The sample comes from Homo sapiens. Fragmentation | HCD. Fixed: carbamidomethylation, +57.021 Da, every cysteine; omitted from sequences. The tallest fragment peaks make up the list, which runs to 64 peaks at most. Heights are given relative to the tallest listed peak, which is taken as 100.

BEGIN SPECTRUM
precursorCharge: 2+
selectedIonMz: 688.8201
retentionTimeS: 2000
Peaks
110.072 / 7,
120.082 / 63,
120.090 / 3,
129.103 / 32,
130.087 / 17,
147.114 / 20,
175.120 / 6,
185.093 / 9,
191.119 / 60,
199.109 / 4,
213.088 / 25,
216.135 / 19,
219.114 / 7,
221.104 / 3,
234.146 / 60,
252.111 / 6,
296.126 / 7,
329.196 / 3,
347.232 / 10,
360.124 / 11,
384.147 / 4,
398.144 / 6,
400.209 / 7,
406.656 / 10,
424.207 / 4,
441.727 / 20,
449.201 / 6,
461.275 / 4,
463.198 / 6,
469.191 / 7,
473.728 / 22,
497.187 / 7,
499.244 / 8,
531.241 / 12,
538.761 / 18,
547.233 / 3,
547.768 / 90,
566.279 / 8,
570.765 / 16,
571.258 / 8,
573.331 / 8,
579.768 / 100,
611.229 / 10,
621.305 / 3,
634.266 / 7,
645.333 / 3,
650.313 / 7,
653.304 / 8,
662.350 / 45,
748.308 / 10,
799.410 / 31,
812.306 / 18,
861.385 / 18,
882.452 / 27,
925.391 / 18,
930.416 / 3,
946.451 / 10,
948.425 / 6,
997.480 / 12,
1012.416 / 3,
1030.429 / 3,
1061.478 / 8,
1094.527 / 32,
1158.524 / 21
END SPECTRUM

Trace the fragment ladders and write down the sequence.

The 2+ precursor ion, m/z 688.8201, has neutral mass 1375.626 Da.

y series, read from the C-terminus, starting from water plus a proton (19.018):
y1 147.114: +128.096 = K
y2 234.146: +87.032 = S
y3 347.232: +113.086 = L/I
y4 461.275: +114.043 = N
y6 662.350: +201.075 = a gap that may be N + S (this step gives no order)
y7 799.410: +137.060 = H
y8 946.451: +147.041 = M(+15.99)
y9 1061.478: +115.027 = D
y10 1158.524: +97.046 = P
Last y -> MH+ (whole peptide): 218.11 = a gap that may be A + F (this step gives no order)

From these steps alone: <gap 218.11>PDM[+15.9949]H<gap 201.075>NLSK. I and L are not distinguished.

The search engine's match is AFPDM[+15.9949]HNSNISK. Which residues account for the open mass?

AF accounts for the 218.11 gap (calc. 218.106).
NS accounts for the 201.075 gap (calc. 201.075).
Peptide mass: 1375.619 Da (calculated).

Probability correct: 0.99
Fragment annotation:
m/z 110.072: imm(H)
m/z 120.082: imm(F)
m/z 129.103: y1-18
m/z 130.087: y1-17
m/z 147.114: y1
m/z 185.093: int. PD-28
m/z 191.119: a2
m/z 213.088: int. PD
m/z 216.135: y2-18
m/z 219.114: b2
m/z 234.146: y2
m/z 252.111: int. HN
m/z 347.232: y3
m/z 360.124: int. PDM[+15.9949]
m/z 400.209: y7(2+)
m/z 406.656: b7-17(2+)
m/z 441.727: y8-64(2+)
m/z 461.275: y4
m/z 473.728: y8(2+)
m/z 497.187: int. PDM[+15.9949]H
m/z 499.244: y9-64(2+)
m/z 531.241: y9(2+)
m/z 547.768: y10-64(2+)
m/z 570.765: y10-18(2+)
m/z 571.258: y10-17(2+)
m/z 579.768: y10(2+)
m/z 611.229: int. PDM[+15.9949]HN
m/z 621.305: y11-64(2+)
m/z 653.304: y11(2+)
m/z 662.350: y6
m/z 799.410: y7
m/z 812.306: b7-17
m/z 882.452: y8-64
m/z 946.451: y8
m/z 997.480: y9-64
m/z 1061.478: y9
m/z 1094.527: y10-64
m/z 1158.524: y10